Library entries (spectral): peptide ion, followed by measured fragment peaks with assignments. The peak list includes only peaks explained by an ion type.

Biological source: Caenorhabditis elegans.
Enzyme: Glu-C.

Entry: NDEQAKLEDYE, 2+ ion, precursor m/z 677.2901
426.152 25 y3
513.718 14 b9-NH3^2+
555.184 17 y4
558.205 55 b5
562.753 10 y9^2+
668.292 25 prec-H2O^2+
796.371 51 y6
799.398 23 b7
867.415 24 y7
910.418 10 b8-H2O
928.454 30 b8
977.448 10 y8-H2O
995.471 68 y8
1025.441 24 b9-H2O
1043.461 100 b9
1124.499 30 y9
1221.505 17 y10-H2O
1222.508 20 y10-NH3
Certainty: secure, 99%

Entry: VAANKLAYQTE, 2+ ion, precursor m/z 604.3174
377.161 14 y3
597.370 31 b6
668.412 70 b7
831.479 45 b8
931.539 10 a9
942.510 14 b9-NH3
959.539 96 b9
966.499 44 y8
1019.504 14 y9-H2O
1037.529 100 y9
1108.561 16 y10
Certainty: secure, 99%

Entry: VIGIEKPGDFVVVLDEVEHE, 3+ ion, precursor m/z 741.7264
528.784 6 b10^2+
534.766 11 y9^2+
584.297 5 y10^2+
640.397 6 b6
642.270 10 y5
708.702 4 y19^3+
735.722 3 prec-H2O^3+
757.300 73 y6
852.388 3 y7-H2O
870.389 90 y7
909.512 5 b9
912.438 3 y16-NH3^2+
920.958 3 y16^2+
969.458 47 y8
1006.003 32 y18^2+
1006.512 63 y18^2+ M+1
1056.572 21 b10
1068.533 36 y9
1155.633 86 b11
1254.697 100 b12
1353.763 45 b13
1581.909 6 b15
2076.128 4 b19
2124.097 5 y19
Certainty: secure, 99%